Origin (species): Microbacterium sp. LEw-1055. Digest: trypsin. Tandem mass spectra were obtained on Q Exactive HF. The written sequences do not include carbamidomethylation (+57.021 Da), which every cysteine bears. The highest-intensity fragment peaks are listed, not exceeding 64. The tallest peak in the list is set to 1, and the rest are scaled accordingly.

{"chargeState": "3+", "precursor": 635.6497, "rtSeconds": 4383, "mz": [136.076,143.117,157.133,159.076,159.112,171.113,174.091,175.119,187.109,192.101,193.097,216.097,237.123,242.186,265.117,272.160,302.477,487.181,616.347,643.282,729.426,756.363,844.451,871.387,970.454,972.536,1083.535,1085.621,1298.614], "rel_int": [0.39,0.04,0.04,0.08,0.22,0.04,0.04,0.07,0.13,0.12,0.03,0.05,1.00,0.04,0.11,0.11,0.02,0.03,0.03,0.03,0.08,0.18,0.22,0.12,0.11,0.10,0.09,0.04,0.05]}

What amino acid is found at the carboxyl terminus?
Serine (S)

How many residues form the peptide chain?
The peptide is 17 residues long.

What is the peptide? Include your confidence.
TYTGLASQLVDLRHDES
Posterior probability: 0.99

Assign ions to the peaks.
* 136.076 = Imm-Y
* 143.117 = internal GL-28
* 159.076 = internal TG
* 171.113 = internal GL
* 216.097 = internal SQ
* 237.123 = a2
* 265.117 = b2
* 272.160 = internal TGL
* 487.181 = y4
* 643.282 = y5
* 756.363 = y6
* 871.387 = y7
* 970.454 = y8
* 1083.535 = y9
* 1298.614 = y11

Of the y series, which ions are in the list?
y4, y5, y6, y7, y8, y9 and y11.

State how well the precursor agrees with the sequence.
The theoretical value, m/z 635.6498, yields a relative error of -0.2 ppm.

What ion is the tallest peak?
The ion at m/z 237.123 is a2, corresponding to the first 2 residues (TY), charge 1+, minus CO.